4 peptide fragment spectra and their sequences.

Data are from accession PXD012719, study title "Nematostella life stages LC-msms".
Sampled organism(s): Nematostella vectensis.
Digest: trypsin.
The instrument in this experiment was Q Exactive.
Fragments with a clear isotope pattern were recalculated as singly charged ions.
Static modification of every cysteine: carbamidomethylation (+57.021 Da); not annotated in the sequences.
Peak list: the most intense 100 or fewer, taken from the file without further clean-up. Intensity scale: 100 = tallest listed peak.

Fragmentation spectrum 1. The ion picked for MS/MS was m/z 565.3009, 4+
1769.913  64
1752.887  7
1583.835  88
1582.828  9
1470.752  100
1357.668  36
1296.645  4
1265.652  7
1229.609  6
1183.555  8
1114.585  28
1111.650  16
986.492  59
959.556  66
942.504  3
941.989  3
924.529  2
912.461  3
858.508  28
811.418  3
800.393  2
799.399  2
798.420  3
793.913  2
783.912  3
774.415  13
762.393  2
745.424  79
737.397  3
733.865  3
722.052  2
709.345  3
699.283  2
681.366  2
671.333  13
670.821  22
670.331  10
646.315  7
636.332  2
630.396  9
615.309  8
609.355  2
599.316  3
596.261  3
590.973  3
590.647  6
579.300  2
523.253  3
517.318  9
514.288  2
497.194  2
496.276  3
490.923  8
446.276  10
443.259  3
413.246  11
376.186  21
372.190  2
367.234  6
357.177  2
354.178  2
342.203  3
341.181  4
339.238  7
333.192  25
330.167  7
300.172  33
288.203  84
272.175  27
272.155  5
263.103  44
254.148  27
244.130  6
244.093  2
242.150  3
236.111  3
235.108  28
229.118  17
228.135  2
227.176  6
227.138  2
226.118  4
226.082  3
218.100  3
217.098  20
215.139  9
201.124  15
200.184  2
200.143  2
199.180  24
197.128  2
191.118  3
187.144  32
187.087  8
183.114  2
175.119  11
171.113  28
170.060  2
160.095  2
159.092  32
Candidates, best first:
1. FDLLWLIQDKPDKENDLR	99%
Elemental formula: C103H160N26O31; Share of listed intensity explained: 61%
Fragment assignments: 159.092 immonium W, 160.095 immonium W M+1, 175.119 y1, 199.180 internal LL-CO, 200.184 internal LL-CO M+1, 201.124 internal DL-CO, 227.176 internal LL, 229.118 internal DL, 235.108 a2, 236.111 a2 M+1, 242.150 internal IQ, 244.093 internal QD, 244.130 internal DK, 263.103 b2, 272.175 internal LW-CO, 288.203 y2, 300.172 internal LW, 341.181 internal DKP, 342.203 internal DLL, 357.177 internal IQD, 372.190 internal QDK, 376.186 b3, 490.923 y12^3, 590.647 y14^3, 615.309 y10^2, 646.315 y5, 670.331 y11-H2O^2, 670.821 y11-NH3^2, 774.415 y6, 783.912 y13-NH3^2, 798.420 b13-NH3^2, 986.492 y8, 1114.585 y9, 1229.609 y10, 1357.668 y11, 1470.752 y12, 1583.835 y13, 1752.887 y14-NH3, 1769.913 y14

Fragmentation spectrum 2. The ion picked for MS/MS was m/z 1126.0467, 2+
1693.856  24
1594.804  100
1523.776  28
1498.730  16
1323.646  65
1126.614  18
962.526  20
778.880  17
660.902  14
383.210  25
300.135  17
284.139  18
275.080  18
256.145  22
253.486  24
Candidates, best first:
1. NCPWVASLWQNYMLALER	90%
Elemental formula: C102H151N27O27S2; Share of listed intensity explained: 64%
Fragment assignments: 256.145 internal PW-CO, 275.080 b2, 284.139 internal PW, 1323.646 y10, 1523.776 y12, 1594.804 y13, 1693.856 y14

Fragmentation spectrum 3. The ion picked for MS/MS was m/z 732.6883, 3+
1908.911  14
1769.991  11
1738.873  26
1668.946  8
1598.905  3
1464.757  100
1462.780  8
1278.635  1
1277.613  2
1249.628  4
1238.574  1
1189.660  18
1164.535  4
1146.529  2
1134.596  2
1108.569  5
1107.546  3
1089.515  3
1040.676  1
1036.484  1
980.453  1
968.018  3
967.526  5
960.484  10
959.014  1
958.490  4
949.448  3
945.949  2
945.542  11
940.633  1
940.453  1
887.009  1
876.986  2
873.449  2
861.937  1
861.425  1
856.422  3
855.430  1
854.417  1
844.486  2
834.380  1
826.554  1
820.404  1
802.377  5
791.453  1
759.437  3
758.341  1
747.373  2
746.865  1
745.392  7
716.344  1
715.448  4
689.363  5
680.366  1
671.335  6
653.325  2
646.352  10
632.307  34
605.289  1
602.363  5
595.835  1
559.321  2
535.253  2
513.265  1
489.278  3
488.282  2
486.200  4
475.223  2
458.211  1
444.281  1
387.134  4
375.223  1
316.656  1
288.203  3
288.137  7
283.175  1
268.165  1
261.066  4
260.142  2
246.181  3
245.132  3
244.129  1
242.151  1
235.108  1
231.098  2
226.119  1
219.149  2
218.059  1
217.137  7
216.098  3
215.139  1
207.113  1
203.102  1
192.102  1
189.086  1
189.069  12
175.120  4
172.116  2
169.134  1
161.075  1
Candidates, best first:
1. MGVPGKTEGTMFSQIPCEVK	90%
Elemental formula: C94H154N24O30S3; Share of listed intensity explained: 26%
Fragment assignments: 161.075 a2, 189.069 b2, 246.181 y2, 260.142 a3, 283.175 internal PGK, 288.137 b3, 316.656 y5^2, 375.223 y3, 387.134 internal PCE, 486.200 internal PCEV, 513.265 internal PGKTE, 535.253 y4, 632.307 y5, 745.392 y6, 856.422 y7-NH3, 873.449 y7, 940.453 b10-H2O, 945.949 y17-H2O^2, 960.484 y8, 1089.515 b11, 1107.546 y9, 1908.911 y17

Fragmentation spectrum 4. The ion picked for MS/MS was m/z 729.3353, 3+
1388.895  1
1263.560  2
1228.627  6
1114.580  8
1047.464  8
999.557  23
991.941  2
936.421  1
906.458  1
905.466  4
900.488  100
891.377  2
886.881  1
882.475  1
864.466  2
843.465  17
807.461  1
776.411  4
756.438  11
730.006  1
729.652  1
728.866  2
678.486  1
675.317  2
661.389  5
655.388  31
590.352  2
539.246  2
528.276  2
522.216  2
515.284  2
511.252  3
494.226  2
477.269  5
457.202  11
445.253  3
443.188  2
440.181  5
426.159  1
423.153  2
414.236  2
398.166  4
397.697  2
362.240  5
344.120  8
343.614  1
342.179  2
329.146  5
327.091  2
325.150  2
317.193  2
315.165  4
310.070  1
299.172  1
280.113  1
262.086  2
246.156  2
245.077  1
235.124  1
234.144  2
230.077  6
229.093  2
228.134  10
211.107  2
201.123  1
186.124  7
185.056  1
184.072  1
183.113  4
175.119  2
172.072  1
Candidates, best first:
1. GKEVTCFTNDEEDAIDKSK	90%
Elemental formula: C90H144N24O37S; Share of listed intensity explained: 13%
Fragment assignments: 186.124 b2, 234.144 y2, 315.165 b3, 362.240 y3, 414.236 b4, 477.269 y4, 515.284 b5, 590.352 y5, 661.389 y6, 675.317 b6, 776.411 y7, 886.881 y15^2, 905.466 y8, 936.421 y16^2, 991.941 y17-H2O^2, 1263.560 y11